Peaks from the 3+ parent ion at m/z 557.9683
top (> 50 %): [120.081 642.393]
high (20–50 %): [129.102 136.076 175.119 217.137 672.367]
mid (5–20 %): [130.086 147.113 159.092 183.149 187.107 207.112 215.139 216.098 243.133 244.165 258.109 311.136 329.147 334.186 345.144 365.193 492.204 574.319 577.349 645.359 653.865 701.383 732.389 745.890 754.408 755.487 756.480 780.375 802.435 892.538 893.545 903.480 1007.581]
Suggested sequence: QAQLEKELSAALQDK
Probability: 90%
Mods: none
Mass error: -0.5 ppm
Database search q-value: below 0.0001
Protein: Nuclear mitotic apparatus protein 1 (NUMA1, Q14980)
Location: 359-373
Organism: Homo sapiens
Measured neutral mass: 1670.883 Da
Fragment annotation: 147.11 = y1+, 574.32 = y5+, 645.36 = y6+, 732.39 = y7+, 129.10 = y1-H2O+, 130.09 = y1-NH3+, 311.14 = b3-NH3+

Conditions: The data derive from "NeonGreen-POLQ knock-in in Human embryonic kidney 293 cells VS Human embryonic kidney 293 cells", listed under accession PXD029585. Sample origin: Homo sapiens. Sample conditions: strain: HEK-293T; material: nuclear extract; extract: mNeonGreen-Trap immunoprecipitation. Digestion enzyme: trypsin. Instrument: Orbitrap Exploris 480 (fragmentation by HCD).